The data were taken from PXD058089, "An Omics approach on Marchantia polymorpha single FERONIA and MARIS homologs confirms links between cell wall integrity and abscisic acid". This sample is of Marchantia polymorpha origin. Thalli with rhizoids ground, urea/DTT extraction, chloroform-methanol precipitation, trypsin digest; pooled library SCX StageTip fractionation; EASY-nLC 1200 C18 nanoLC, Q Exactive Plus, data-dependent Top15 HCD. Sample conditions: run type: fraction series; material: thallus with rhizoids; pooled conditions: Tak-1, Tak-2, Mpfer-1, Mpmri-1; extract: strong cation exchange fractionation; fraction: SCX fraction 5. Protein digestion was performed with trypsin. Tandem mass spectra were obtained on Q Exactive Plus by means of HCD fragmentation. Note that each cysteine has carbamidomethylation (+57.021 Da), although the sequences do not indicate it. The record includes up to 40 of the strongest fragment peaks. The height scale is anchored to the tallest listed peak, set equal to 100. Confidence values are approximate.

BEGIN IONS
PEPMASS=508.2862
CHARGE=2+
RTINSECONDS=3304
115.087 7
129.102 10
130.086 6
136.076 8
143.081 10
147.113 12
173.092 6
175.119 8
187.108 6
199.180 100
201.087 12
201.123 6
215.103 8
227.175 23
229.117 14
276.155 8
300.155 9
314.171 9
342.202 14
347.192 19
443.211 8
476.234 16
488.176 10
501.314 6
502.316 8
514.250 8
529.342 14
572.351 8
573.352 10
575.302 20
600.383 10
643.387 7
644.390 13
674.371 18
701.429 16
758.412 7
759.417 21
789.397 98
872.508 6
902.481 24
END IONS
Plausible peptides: {"LLDVVEAEK": "99%"}
Modified residues: none
Chemical formula: C45H78N10O16
Monoisotopic mass: 1014.5597 Da
Precursor error: -1.8 ppm
Share of listed intensity explained: 72%
Cleavages seen: 8 of 8
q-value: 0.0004
Organism: Marchantia polymorpha
Stretches of unproven order: none
What each peak is: y1 +K = 147.11, y2 +E = 276.16, y3 +A = 347.19, y4 +E = 476.23, y5 +V = 575.30, y6 +V = 674.37, y7 +D = 789.40, y8 +L = 902.48, b2 +LL = 227.18, b3 +D = 342.20, y1-H2O = 129.10, y1-NH3 = 130.09, a2 = 199.18, internal EA-CO = 173.09, internal DV-CO = 187.11, internal EA = 201.09, internal LD-CO = 201.12, internal DV = 215.10, internal LD = 229.12, internal VEA = 300.16, internal DVV = 314.17, internal DVVE = 443.21